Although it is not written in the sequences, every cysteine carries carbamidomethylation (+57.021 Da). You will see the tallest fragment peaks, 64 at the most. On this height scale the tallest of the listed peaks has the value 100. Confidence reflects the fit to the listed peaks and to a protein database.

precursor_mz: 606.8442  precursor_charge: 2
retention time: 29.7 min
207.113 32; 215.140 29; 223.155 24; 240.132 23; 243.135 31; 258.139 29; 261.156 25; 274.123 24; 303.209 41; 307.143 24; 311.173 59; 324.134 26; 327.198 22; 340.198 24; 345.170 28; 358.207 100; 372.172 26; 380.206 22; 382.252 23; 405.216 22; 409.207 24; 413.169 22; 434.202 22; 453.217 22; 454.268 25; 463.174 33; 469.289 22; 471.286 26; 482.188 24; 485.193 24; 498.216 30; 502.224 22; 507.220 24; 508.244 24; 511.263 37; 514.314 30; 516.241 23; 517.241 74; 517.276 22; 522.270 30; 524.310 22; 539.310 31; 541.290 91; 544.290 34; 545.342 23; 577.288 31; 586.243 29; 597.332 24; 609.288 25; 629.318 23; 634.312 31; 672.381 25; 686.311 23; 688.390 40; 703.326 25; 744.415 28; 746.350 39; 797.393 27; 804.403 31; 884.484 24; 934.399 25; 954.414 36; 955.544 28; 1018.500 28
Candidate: EKLEEILPNK
Reliability: 0.90
Chemical formula: C54H93N13O18; Precursor error: -1.9 ppm; Intensity explained: 14%; Observed mass: 1211.674 Da
Interpreted peaks:
261.156 → y2
358.207 → y3
471.286 → y4
955.544 → y8
629.318 → b5
340.198 → y3-18
454.268 → y4-17
240.132 → b2-18

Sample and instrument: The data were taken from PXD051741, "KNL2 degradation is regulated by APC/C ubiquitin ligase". The biological material was derived from Arabidopsis thaliana. Recorded for this sample: extract: IgG bead affinity purification, in-gel tryptic digest. Peptides were produced with trypsin as the protease. Note that the instrument was maXis.